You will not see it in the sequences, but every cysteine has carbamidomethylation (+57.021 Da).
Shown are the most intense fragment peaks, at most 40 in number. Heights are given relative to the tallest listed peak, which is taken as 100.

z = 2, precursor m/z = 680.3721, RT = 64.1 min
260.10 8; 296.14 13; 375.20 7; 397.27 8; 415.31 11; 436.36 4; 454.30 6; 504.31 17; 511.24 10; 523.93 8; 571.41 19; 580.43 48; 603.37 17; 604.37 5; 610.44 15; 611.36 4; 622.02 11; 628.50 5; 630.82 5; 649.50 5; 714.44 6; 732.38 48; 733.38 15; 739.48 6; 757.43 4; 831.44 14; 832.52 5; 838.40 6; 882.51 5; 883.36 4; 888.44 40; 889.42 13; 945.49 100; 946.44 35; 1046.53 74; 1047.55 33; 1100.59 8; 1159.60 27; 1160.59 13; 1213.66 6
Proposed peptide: VTITGGVEVEDIK, probability 99%
Mods: none | Elemental formula: C59H102N14O22 | Calculated monoisotopic mass: 1358.7293 Da | Precursor error: +0.2 ppm | Matched intensity: 97% | Bond coverage: 12 of 12 | From protein: Hexulose-6-phosphate synthase (sgaH, Q600L4) | Protein's organism: Mesomycoplasma hyopneumoniae | Residues whose order the peaks leave open: none
Marked peaks: 260.10: y2, 296.14: b3-H2O, 375.20: y3, 397.27: b4-H2O, 415.31: b4, 454.30: b5-H2O, 504.31: y4, 511.24: b6-H2O, 523.93: y10²⁺, 571.41: y11-H2O²⁺, 580.43: y11²⁺, 603.37: y5, 604.37: y5+i, 610.44: b7-H2O, 622.02: y12-H2O²⁺, 628.50: b7, 630.82: y12²⁺, 714.44: y6-H2O, 732.38: y6, 733.38: y6+i, 739.48: b8-H2O, 757.43: b8, 831.44: y7, 832.52: y7+i, 838.40: b9-H2O, 888.44: y8, 889.42: y8+i, 945.49: y9, 946.44: y9+i, 1046.53: y10, 1047.55: y10+i, 1100.59: b11, 1159.60: y11, 1160.59: y11+i, 1213.66: b12

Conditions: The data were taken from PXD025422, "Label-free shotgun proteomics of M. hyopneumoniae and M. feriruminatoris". Species in the dataset: Mesomycoplasma hyopneumoniae 232 and Mycoplasma feriruminatoris. Recorded for this sample: strain: 232; material: cells; medium: Hayflick medium without glucose with 0.5% sodium pyruvate; time: 48 h growth. Protein cleavage by trypsin. Acquisition: CID on LTQ Orbitrap Velos. Fragment tolerance: 0.5 m/z.